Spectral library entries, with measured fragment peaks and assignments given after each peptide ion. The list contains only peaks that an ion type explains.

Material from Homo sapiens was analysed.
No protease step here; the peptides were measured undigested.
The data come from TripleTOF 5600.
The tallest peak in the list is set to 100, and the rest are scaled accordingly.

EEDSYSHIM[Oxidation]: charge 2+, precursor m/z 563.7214
136.08;13(Imm-Y) 166.06;24(y1) 231.10;32(a2)
241.09;52(b2-H2O) 279.14;18(y2) 416.19;15(y3)
443.14;15(b4-H2O) 503.23;100(y4) 666.29;22(y5)
753.32;18(y6) 868.35;42(y7)
P(correct): 99%

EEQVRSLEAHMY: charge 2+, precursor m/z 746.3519
110.07;75(Imm-H) 369.15;10(b3-H2O) 450.18;24(y3)
486.25;15(b8^2) 590.29;64(b10^2) 642.32;13(b5)
824.44;11(b7-H2O) 943.49;14(a8) 953.46;11(b8-H2O)
971.48;76(b8) 1014.53;37(a9) 1024.50;13(b9-H2O)
1042.52;100(b9) 1151.58;58(a10) 1161.58;19(b10-H2O)
1179.59;44(b10) 1233.62;24(y10) 1310.62;21(b11)
P(correct): 99%

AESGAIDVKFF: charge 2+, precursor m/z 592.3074
120.08;52(Imm-F) 173.09;100(a2) 201.09;88(b2)
288.12;43(b3) 313.15;37(y2) 375.24;38(internal VKF)
416.18;39(b5) 441.25;91(y3) 655.34;65(y5)
743.37;46(b8) 768.43;31(y6) 896.49;34(y8)
983.51;75(y9)
P(correct): 99%

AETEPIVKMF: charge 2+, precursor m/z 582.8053
86.10;17(Imm-L/I) 120.08;14(Imm-F) 201.09;43(b2)
284.12;11(b3-H2O) 302.14;17(b3) 310.21;9(internal PIV)
413.17;12(b4-H2O) 425.22;25(y3) 438.31;9(internal PIVK)
524.28;14(y4) 569.35;15(internal PIVKM) 734.43;100(y6)
964.51;10(y8) 999.52;8(b9)
P(correct): 99%